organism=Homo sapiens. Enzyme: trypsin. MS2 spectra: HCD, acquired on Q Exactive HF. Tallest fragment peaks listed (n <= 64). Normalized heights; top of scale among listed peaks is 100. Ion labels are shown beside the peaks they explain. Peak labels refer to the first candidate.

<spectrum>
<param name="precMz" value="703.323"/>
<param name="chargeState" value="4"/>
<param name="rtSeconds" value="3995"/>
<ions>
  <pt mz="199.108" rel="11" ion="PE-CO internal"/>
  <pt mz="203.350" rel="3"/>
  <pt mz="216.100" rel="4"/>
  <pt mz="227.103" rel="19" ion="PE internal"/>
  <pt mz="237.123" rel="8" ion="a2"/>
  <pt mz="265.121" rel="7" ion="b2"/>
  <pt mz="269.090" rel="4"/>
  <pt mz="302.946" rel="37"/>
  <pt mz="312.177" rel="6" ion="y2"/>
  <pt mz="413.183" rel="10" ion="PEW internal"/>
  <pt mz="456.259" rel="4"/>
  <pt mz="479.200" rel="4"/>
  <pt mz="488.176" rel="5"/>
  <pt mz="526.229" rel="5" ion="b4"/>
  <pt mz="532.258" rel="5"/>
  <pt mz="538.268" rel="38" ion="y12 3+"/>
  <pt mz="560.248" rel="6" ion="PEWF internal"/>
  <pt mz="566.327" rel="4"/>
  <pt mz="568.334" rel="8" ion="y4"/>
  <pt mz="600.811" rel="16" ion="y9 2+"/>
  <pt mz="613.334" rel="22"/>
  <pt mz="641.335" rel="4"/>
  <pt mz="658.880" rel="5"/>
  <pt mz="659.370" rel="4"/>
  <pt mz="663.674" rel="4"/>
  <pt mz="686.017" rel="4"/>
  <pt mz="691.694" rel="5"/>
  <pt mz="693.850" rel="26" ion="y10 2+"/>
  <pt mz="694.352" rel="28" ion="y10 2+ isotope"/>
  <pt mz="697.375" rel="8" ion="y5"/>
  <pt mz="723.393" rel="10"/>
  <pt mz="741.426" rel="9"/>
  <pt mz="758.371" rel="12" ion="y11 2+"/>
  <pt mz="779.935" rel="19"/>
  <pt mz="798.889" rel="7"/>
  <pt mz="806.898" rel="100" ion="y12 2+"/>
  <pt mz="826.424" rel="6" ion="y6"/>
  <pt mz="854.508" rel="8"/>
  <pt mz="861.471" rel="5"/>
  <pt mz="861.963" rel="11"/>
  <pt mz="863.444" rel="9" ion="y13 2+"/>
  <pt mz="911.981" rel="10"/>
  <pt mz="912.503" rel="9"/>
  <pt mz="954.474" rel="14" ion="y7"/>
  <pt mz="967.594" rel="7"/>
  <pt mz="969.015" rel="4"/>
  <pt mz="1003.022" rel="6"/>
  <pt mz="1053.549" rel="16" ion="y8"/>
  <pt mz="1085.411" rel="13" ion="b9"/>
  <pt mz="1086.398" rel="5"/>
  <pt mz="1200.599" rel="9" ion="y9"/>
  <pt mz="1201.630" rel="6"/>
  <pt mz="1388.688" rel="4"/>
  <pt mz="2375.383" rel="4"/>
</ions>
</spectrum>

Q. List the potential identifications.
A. YTFNEDEGELPEWFVQEEKQHR
Certainty: 99%

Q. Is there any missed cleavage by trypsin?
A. Yes, 1; the enzyme did not cut after K19.